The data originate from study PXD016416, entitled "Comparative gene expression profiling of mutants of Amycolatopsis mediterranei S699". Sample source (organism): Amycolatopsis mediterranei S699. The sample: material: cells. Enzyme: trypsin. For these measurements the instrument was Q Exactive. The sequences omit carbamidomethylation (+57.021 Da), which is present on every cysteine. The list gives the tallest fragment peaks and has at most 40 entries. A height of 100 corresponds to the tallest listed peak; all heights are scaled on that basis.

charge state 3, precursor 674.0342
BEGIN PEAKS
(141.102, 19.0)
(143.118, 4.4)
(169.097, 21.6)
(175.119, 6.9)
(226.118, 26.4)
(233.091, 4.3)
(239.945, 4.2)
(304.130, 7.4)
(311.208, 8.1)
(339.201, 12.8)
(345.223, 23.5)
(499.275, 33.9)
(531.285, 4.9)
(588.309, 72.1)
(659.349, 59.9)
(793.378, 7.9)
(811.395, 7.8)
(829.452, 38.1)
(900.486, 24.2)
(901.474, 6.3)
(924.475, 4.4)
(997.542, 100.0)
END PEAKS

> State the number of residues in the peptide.
The peptide has 21 residues.

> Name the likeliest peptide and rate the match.
YSALTAFGLVPAGLAGADVAR [near certain, 99%]

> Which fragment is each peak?
141.102 internal-PA-CO; 169.097 internal-PA; 175.119 y1; 226.118 internal-PAG; 233.091 b2-H2O; 304.130 b3-H2O; 339.201 internal-PAGL; 345.223 y3; 499.275 y11++; 531.285 y5; 588.309 y6; 659.349 y7; 793.378 b8-H2O; 811.395 b8; 829.452 y9; 900.486 y10; 924.475 b9; 997.542 y11

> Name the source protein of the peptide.
Glucose-6-phosphate isomerase (RAM_14265, A0A9R0NVF2), residues 201 to 221.

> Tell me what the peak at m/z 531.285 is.
What appears at m/z 531.285 is y5, namely the last 5 residues (ADVAR), charge 1+.

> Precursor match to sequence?
Using the theoretical m/z of 674.0336, one obtains an error of +0.9 ppm.

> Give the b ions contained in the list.
b8 and b9.